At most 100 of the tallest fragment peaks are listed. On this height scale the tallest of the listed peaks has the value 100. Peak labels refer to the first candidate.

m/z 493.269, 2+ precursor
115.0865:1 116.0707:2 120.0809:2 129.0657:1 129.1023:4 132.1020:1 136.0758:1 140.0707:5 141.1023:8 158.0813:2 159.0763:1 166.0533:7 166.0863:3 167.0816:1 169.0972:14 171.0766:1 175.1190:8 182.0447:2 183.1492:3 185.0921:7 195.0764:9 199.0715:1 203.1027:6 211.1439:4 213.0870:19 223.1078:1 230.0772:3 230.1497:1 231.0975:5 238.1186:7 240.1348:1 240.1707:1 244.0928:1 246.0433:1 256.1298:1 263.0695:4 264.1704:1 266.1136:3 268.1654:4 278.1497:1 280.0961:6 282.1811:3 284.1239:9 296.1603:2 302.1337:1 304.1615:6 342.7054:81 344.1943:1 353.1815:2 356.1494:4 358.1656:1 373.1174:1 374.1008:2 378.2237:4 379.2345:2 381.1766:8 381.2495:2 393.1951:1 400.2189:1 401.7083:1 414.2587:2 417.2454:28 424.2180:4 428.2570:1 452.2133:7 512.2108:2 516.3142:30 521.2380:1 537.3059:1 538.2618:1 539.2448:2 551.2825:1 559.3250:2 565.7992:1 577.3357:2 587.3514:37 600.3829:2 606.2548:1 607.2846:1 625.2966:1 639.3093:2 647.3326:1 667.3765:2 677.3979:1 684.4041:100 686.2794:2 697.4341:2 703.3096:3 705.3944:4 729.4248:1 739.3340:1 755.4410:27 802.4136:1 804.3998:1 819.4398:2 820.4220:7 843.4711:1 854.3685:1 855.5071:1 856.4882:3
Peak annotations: 175.1190 -> y1, 304.1615 -> y2, 417.2454 -> y3, 516.3142 -> y4, 587.3514 -> y5, 684.4041 -> y6, 342.7054 -> y6²⁺, 755.4410 -> y7, 378.2237 -> y7²⁺, 856.4882 -> y8, 231.0975 -> b2, 302.1337 -> b3, 400.2189 -> y3-NH3, 667.3765 -> y6-NH3, 213.0870 -> b2-H2O, 284.1239 -> b3-H2O, 381.1766 -> b4-H2O, 452.2133 -> b5-H2O, 551.2825 -> b6-H2O, 203.1027 -> a2, 141.1023 -> internal-AP-CO, 169.0972 -> internal-AP, 240.1348 -> internal-APA, 268.1654 -> internal-PAV, 381.2495 -> internal-PAVL
Putative peptide: ETAPAVLER (prob. 99%)
Molecular formula: C42H72N12O15
Monoisotopic mass: 984.5240 Da
From protein: Regucalcin (RGN, Q15493)
Location: 121-129
Protein's organism: Homo sapiens
Probable co-eluting peptide: LPAPPTQNM[Oxidation] (2+, m/z 492.75): 166.0533 -> y1, 211.1439 -> b2, 280.0961 -> y2, 282.1811 -> b3, 379.2345 -> b4, 577.3357 -> b6, 606.2548 -> y5, 703.3096 -> y6, 705.3944 -> b7, 819.4398 -> b8

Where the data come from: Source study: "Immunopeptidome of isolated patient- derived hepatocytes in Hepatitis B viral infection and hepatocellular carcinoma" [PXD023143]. Organism of origin: Homo sapiens. Which protease was used? None; the peptides were measured undigested. Recorded with HCD fragmentation (instrument: Orbitrap Fusion Lumos).